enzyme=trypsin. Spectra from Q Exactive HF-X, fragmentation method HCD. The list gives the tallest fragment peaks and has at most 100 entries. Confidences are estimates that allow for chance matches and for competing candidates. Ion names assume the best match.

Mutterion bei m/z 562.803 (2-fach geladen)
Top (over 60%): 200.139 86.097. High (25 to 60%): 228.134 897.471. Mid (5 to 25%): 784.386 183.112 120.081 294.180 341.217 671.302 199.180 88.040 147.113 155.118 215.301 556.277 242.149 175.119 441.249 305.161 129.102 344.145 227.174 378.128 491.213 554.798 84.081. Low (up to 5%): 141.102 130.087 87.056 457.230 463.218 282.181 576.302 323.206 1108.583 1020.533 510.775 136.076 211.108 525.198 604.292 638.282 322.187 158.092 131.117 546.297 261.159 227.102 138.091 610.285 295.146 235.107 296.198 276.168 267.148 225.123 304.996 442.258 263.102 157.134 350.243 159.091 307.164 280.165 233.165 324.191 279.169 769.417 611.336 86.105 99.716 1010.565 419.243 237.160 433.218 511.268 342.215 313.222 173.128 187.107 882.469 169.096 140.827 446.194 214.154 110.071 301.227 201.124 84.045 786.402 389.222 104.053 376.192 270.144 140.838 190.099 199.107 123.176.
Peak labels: {"y1 +K": 147.113, "y2 +F": 294.180, "y3 +F": 441.249, "y4 +D": 556.277, "y5 +D": 671.302, "y6 +L": 784.386, "y7 +L": 897.471, "b2 +NL": 228.134, "b3 +L": 341.217, "y1-H2O": 129.102, "y1-NH3": 130.087, "y2-H2O": 276.168, "b2-NH3": 211.108, "b3-H2O": 323.206, "b3-NH3": 324.191, "a1": 87.056, "a2": 200.139, "a3": 313.222, "internal LL-CO": 199.180, "internal LL": 227.174, "internal DF-CO": 235.107, "internal DF": 263.102, "internal FF-CO": 267.148, "internal FF": 295.146, "internal LDD": 344.145, "internal DDF": 378.128, "internal LLDD": 457.230, "internal LDDF": 491.213, "internal DDFF": 525.198, "K-NH3 immonium": 84.081, "L/I immonium": 86.097, "D immonium": 88.040, "F immonium": 120.081}
First choice: NLLLDDFFK (prob. 99%)
Matched intensity: 72% | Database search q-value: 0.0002 | Order not shown by the fragments: N1-L2